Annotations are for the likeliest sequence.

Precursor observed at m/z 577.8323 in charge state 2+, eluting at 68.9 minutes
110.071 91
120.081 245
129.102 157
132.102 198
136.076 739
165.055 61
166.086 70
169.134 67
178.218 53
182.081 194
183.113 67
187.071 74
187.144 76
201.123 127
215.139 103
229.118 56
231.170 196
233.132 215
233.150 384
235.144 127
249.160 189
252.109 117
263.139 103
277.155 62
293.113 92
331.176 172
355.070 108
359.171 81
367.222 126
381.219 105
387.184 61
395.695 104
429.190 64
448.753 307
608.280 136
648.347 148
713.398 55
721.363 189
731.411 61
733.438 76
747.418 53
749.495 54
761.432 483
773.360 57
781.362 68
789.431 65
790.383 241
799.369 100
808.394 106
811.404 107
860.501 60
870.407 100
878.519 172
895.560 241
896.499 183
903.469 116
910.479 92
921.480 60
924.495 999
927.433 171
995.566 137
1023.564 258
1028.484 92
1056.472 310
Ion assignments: 924.495 = b_7; 136.076 = imm Y; 761.432 = b_6; 1023.564 = b_8; 132.102 = y_1; 231.170 = y_2; 249.160 = a_2; 896.499 = a_7; 878.519 = y_7; 648.347 = b_5; 995.566 = a_8; 381.219 = b_6^2; 733.438 = a_6; 277.155 = b_2; 860.501 = y_7-H2O
Peptide call: LYSRQLYVL
ID confidence: 0.99
Formula: C55H87N13O14 | Bond coverage: 5 of 8 | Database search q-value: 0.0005 | Residues the ladder does not order: L1-Y2, S3-Q5

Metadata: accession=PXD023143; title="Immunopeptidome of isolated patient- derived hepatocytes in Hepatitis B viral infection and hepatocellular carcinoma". organism=Homo sapiens. Recorded for this sample: extract: HLA-I bound peptides (immunoprecipitation). The peptides under study were measured in the absence of a protease digestion step. Mass spectrometer Orbitrap Fusion Lumos, fragmentation HCD.